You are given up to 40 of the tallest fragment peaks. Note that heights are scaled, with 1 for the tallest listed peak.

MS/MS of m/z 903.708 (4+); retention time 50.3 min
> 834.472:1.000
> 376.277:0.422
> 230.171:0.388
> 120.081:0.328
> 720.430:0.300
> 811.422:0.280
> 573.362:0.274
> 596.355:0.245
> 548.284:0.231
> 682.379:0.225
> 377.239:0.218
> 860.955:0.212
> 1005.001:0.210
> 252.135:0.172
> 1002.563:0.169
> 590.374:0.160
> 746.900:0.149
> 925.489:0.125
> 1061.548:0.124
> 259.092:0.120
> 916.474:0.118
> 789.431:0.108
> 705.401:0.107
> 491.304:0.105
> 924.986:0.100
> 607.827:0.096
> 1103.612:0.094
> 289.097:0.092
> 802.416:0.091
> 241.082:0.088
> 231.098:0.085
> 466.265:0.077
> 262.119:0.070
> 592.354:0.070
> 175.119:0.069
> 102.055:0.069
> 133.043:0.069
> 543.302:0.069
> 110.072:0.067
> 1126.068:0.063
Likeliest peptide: [TMT6plex]-FPVFNPATEEELC[Carbamidomethyl]QVEEGDK[TMT6plex]EDVDK[TMT6plex]
Probability correct: 0.99
Close rivals: nothing close
Molecular formula: C150[13C]12H250N33[15N]3O54S | Calculated mass: 3610.7957 Da | Source protein: Aldehyde dehydrogenase 1A1 (ALDH1A1, P00352) | Protein positions: 38-62 | Species: Homo sapiens | Neutral mass: 3610.803 Da | Stretches of unproven order: P2-V3, P6-A7, G18-D19, K20-E21
Peaks accounted for:
* 102.06 = immonium E
* 120.08 = immonium F
* 133.04 = immonium C(cam)
* 230.17 = intact tag
* 231.10 = internal TE
* 241.08 = internal EE-H2O
* 259.09 = internal EE
* 262.12 = internal FN
* 289.10 = internal C[Carbamidomethyl]Q
* 376.28 = y1
* 377.24 = b1
* 491.30 = y2
* 573.36 = b3
* 590.37 = y3
* 596.36 = y6 2+
* 682.38 = y8 2+
* 705.40 = y4
* 720.43 = b4
* 746.90 = y9 2+
* 802.42 = y10-H2O 2+
* 811.42 = y10 2+
* 834.47 = b5
* 860.96 = y11 2+
* 916.47 = y12-NH3 2+
* 924.99 = y12 2+
* 925.49 = y12 2+ isotope
* 1002.56 = b7
* 1005.00 = y13 2+
* 1061.55 = y14 2+
* 1103.61 = b8
* 1126.07 = y15 2+

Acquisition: Material from Homo sapiens was analysed. Recorded for this sample: run type: fraction series; material: synovial tissue; mixed groups: rheumatoid arthritis pools and osteoarthritis pools; extract: high pH reversed-phase peptide fraction. Enzyme used for proteolysis: trypsin. Which instrument and fragmentation? Q Exactive and HCD.